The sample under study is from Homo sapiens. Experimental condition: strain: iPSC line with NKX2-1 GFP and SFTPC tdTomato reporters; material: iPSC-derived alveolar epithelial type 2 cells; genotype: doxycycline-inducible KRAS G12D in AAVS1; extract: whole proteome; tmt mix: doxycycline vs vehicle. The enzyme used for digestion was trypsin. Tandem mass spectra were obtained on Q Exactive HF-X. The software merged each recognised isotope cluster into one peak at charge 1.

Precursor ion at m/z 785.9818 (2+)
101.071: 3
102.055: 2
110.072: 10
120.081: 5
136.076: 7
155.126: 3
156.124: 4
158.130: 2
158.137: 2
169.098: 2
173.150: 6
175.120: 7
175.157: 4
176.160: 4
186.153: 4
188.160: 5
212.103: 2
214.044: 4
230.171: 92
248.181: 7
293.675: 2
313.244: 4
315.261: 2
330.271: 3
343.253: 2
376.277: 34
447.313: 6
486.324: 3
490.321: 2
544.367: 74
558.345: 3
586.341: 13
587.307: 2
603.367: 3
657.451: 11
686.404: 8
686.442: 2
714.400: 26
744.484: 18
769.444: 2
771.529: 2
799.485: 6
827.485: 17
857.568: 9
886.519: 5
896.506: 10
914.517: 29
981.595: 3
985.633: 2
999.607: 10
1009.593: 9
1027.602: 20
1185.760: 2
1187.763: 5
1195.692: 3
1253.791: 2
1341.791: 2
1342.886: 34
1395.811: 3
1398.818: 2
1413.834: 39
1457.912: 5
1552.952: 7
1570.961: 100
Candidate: [Acetyl]-ADK[TMT6plex]QISLPAK[TMT6plex], confident
Calculated mass: 1569.9496 Da
Intensity explained: 77%
Bond coverage: 9 of 9
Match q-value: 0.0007
Source protein: Mitochondrial glutamate carrier 1 (SLC25A22, Q9H936)
Peak assignments: imm Q = 101.071, int(PA) = 169.098, cleaved tag = 230.171, y(1) = 376.277, y(2) = 447.313, int(K[TMT6plex]Q) = 486.324, y(3) = 544.367, a(3) = 558.345, b(3) = 586.341, y(4) = 657.451, a(4) = 686.404, int(K[TMT6plex]QIS) = 686.442, b(4) = 714.400, y(5) = 744.484, a(5) = 799.485, b(5) = 827.485, y(6) = 857.568, a(6) = 886.519, b(6)-H2O = 896.506, b(6) = 914.517, y(7) = 985.633, a(7) = 999.607, b(7)-H2O = 1009.593, b(7) = 1027.602, b(9) = 1195.692, y(8) = 1342.886, y(9) = 1457.912, precursor = 1570.961